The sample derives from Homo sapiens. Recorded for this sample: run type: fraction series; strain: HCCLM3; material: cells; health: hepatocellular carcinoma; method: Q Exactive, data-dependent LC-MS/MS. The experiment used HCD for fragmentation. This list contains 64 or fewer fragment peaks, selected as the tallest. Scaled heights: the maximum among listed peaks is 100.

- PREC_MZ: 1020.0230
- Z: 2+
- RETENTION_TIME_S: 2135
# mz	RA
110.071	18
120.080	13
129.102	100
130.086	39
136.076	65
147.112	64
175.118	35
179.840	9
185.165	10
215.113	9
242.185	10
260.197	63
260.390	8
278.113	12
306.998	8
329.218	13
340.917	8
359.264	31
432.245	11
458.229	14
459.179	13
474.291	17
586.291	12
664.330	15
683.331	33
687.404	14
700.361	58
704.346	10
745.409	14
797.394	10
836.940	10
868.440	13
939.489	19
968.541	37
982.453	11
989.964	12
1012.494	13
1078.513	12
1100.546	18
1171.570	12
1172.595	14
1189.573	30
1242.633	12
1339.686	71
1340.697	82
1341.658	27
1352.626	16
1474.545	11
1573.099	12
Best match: KLSEQNPAASYYNVDVLK - 99%
Formula: C91H143N23O30
Intensity explained: 70%
Protein match: F-BAR domain only protein 2 (FCHO2, Q0JRZ9)
Protein positions: 641-658
Organism: Homo sapiens
Observed mass: 2038.031 Da
Residues whose order the peaks leave open: K1-L2, E4-N6, S10-Y11, N13-V14
Ion assignments:
129.10	y1-18
130.09	y1-17
136.08	imm Y
147.11	y1
242.19	b2
260.20	y2
278.11	int(YN)
329.22	b3
359.26	y3
459.18	int(SEQN)
474.29	y4
586.29	b11-18^2+
683.33	b6-17
687.40	y6
700.36	b6
868.44	b8
939.49	b9
1100.55	y9
1171.57	b11-18
1189.57	b11
1242.63	y11
1339.69	y12
1340.70	y12 isotope
1352.63	b12